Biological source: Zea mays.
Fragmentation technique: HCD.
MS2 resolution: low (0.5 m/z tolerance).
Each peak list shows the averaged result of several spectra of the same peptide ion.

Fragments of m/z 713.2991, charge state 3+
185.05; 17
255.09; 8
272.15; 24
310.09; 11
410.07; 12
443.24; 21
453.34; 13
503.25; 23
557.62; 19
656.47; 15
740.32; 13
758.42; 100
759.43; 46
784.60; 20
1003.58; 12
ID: KGDAAEADPM(+15.99)EEATNGATSQE (60%)
What each peak is:
b(8)	758.42
b(8) isotope	759.43
b(5)	443.24
b(11)-H2O^2 or b(11)-NH3^2	557.62
b(8)-H2O	740.32